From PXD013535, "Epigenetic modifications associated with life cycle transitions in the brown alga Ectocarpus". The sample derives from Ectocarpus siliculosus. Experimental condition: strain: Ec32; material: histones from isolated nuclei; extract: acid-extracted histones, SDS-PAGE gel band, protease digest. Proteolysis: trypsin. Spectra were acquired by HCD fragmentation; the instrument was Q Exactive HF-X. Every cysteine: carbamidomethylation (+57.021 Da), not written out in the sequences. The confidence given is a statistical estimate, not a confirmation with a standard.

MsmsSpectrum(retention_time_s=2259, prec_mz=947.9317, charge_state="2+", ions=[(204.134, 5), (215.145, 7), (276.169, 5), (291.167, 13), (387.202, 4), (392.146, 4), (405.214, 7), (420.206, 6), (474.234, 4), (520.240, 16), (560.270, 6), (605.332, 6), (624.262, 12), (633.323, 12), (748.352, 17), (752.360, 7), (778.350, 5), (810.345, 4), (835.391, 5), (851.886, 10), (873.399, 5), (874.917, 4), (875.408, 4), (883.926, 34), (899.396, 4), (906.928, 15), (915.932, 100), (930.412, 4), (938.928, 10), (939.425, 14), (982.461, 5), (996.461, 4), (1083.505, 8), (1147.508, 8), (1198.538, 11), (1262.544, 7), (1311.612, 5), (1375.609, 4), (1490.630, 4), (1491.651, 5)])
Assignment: KFEDIDTFM(ox)KGM(ox)ESGK
Probability: 99%
Chemical formula: C81H127N19O29S2; Theoretical neutral mass: 1893.8489 Da; Error: -0.0 ppm; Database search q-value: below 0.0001; Protein: Uncharacterized protein (Esi_0003_0221, D7FW46); Species: Ectocarpus siliculosus; Residues whose order the peaks leave open: K1-F2, T7-F8, G11-M12, G15-K16
Explained peaks: 204.134 (y(2)) | 291.167 (y(3)) | 420.206 (y(4)) | 624.262 (y(6)) | 752.360 (y(7)) | 899.396 (y(8)) | 1147.508 (y(10)) | 1262.544 (y(11)) | 1375.609 (y(12)) | 1490.630 (y(13)) | 810.345 (y(14)^2) | 276.169 (b(2)) | 405.214 (b(3)) | 520.240 (b(4)) | 633.323 (b(5)) | 748.352 (b(6)) | 996.461 (b(8)) | 560.270 (y(6)-CH4SO) | 835.391 (y(8)-CH4SO) | 982.461 (y(9)-CH4SO) | 1198.538 (y(11)-CH4SO) | 778.350 (y(14)-CH4SO^2) | 387.202 (b(3)-H2O) | 1311.612 (b(11)-NH3) | 605.332 (a(5)) | 915.932 (p-CH4SO^2) | 938.928 (p-H2O^2) | 939.425 (p-NH3^2) | 392.146 (FED internal)